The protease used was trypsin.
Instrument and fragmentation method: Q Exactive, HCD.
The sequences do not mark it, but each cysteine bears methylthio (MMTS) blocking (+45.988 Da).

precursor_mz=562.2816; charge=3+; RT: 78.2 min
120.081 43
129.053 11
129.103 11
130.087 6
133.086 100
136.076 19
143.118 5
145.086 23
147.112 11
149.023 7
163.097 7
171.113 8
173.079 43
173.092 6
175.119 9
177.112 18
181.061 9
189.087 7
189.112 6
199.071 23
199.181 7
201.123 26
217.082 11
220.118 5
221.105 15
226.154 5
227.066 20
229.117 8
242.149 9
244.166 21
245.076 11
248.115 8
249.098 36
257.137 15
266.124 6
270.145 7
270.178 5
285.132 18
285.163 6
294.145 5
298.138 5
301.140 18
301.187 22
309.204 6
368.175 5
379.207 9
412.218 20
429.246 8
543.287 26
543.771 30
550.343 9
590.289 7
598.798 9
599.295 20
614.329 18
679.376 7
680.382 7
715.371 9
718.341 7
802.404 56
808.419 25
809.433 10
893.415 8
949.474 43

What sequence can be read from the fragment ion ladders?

Precursor m/z 562.2816 at 3+ works out to 1683.823 Da neutral mass.

y ions, from the C-terminus, starting at water plus a proton (19.018):
y1 147.112: +128.094 = K
y2 244.166: +97.054 = P
y3 301.187: +57.021 = G
y4 429.246: +128.059 = Q
y5 543.287: +114.041 = N
y6 614.329: +71.042 = A
y7 715.371: +101.042 = T
y8 802.404: +87.033 = S
y9 949.474: +147.070 = F
Step from the last y ion to MH+: 735.36 = a gap (residues unknown)

Combined: <735.36>FSTANQGPK. These steps give only the mass of each gap.

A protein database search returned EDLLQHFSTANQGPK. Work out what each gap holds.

735.36 Da is EDLLQH, whose residues add up to 735.355.
Its calculated mass is 1683.822 Da, and the precursor gives 1683.823.

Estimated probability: 99%
Assignments: 147.11 y1, 244.17 y2, 301.19 y3, 429.25 y4, 543.29 y5, 614.33 y6, 715.37 y7, 802.40 y8, 949.47 y9, 543.77 y10²⁺, 245.08 b2, 129.10 y1-H2O, 130.09 y1-NH3, 226.15 y2-H2O, 412.22 y4-NH3, 598.80 y11-H2O²⁺, 227.07 b2-H2O, 217.08 a2, 379.21 int. LQH, 120.08 immonium F